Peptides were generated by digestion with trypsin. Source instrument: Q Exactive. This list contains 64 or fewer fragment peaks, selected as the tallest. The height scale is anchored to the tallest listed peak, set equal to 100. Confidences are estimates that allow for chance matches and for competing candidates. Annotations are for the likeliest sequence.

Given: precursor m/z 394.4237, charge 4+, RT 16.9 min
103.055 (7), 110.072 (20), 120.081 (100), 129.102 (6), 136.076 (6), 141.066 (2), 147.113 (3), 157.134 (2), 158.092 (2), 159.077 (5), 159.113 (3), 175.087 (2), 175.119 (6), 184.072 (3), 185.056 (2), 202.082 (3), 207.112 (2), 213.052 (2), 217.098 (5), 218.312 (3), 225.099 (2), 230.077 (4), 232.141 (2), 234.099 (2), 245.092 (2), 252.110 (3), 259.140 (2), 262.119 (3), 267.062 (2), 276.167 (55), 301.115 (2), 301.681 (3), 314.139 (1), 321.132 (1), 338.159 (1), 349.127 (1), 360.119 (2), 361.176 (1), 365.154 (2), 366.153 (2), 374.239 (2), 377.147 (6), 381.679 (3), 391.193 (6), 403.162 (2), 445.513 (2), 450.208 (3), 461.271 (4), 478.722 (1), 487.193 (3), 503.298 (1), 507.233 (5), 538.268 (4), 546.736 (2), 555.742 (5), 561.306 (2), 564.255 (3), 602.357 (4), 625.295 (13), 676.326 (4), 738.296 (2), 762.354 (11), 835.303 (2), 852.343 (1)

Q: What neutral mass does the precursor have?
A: A neutral mass of 1573.666 Da follows from (m/z − 1.00728) × 4.

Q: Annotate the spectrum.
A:
120.08 Imm-F
276.17 y2
110.07 Imm-H
625.30 y5
762.35 y6
175.12 y1
377.15 b3
391.19 y3
555.74 y10-NH3++
507.23 y9++
230.08 internal ND
538.27 y4
487.19 internal HSFD
450.21 y7++
202.08 internal ND-CO
262.12 b2
564.26 y10++
252.11 internal GGH
381.68 y6++
360.12 b3-NH3
158.09 y1-NH3
245.09 b2-NH3
259.14 y2-NH3
366.15 internal NGGH
225.10 internal HS
301.12 internal NDA
478.72 y8++

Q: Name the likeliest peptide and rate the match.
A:
* FNDANGGHHSFDTR	very strong

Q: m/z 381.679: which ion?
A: m/z 381.679 = y6++; the last 6 residues (HSFDTR), charge 2+.

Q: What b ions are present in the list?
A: b2 and b3.

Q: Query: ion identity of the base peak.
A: The identity of the m/z 120.081 peak is Imm-F: the immonium ion of phenylalanine.

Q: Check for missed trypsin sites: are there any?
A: Count: 0.